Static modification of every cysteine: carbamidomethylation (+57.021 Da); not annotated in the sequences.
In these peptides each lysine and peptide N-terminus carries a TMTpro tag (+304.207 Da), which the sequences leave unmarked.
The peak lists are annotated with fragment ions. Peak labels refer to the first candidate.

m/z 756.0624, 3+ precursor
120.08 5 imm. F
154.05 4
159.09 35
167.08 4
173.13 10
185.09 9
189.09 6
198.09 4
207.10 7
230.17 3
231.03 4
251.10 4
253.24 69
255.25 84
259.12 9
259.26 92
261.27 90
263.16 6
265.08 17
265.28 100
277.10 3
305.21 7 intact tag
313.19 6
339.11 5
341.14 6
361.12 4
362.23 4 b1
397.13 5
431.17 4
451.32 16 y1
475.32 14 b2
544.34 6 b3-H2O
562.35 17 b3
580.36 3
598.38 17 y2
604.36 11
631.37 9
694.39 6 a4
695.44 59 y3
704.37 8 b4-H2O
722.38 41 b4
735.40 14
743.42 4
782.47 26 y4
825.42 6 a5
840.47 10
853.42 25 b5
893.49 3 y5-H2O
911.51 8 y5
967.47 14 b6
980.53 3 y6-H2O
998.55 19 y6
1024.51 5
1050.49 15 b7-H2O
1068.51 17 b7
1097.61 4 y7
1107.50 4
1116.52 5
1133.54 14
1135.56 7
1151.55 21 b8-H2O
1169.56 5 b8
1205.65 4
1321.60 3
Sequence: GISCMNTTVSESPFK 0.99
Mods: only the fixed ones; Molecular formula: C85[13C]14H162N20[15N]4O31S2; Share of listed intensity explained: 35%; Backbone bonds with an ion: 14 of 14; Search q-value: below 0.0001; From protein: inorganic diphosphatase (I79_006047, G3H6S8); Residues: 221-235; Precursor neutral mass: 2265.165 Da
Further peaks fit a co-eluting peptide: LGEMWNNTAADDKQPYEK [z=4] - y2 580.36, b3 604.36, b4 735.40, y3 743.42, y4 840.47

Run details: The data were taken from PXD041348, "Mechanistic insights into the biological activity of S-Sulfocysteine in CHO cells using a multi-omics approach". This sample is of Cricetulus griseus origin. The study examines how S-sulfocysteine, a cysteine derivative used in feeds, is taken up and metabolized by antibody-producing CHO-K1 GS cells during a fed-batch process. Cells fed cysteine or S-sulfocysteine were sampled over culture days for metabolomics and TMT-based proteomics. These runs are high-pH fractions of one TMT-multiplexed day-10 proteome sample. Sample conditions: run type: fraction series; strain: CHO-K1 GS; material: cells; extract: tryptic peptides, high pH reversed-phase fraction; fraction: fraction 3. The peptides come from proteins digested with trypsin. The data come from timsTOF Pro.